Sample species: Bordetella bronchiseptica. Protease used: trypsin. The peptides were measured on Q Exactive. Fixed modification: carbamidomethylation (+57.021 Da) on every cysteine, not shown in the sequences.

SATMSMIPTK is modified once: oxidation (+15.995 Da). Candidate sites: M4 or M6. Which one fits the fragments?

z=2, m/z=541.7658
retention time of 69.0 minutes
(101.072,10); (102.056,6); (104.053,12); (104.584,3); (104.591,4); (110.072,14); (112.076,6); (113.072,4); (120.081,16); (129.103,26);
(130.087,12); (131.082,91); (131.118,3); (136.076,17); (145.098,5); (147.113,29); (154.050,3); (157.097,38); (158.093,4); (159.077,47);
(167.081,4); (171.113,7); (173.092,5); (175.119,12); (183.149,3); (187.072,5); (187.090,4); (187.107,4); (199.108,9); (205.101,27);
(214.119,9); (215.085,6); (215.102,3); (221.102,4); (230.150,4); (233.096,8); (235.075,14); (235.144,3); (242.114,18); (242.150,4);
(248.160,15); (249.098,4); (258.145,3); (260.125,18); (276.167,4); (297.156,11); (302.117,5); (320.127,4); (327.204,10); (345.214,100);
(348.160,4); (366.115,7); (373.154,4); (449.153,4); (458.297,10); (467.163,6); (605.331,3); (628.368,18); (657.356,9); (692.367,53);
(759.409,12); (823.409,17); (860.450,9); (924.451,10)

ion(s): y5 at 605.331 and y6 at 692.367 | fits: M6 | does not fit: M4. It sits on M6: SATMSM[Oxidation]IPTK.

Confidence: almost certain, 99%
Labelled peaks:
  104.053 M immonium
  129.103 y1-H2O
  130.087 y1-NH3
  131.082 a2
  145.098 internal AT-CO
  147.113 y1
  159.077 b2
  171.113 internal PT-CO
  173.092 internal AT
  199.108 internal PT
  205.101 internal TM-CO
  215.085 internal TM-H2O
  230.150 y2-H2O
  233.096 internal TM
  235.075 internal SM[Oxidation]
  242.114 b3-H2O
  248.160 y2
  260.125 b3
  302.117 internal TMS-H2O
  320.127 internal TMS
  327.204 y3-H2O
  345.214 y3
  348.160 internal SM[Oxidation]I
  366.115 internal MSM[Oxidation]
  373.154 b4-H2O
  458.297 y4
  467.163 internal TMSM[Oxidation]
  605.331 y5
  628.368 y6-CH4SO
  692.367 y6
  759.409 y7-CH4SO
  823.409 y7
  860.450 y8-CH4SO
  924.451 y8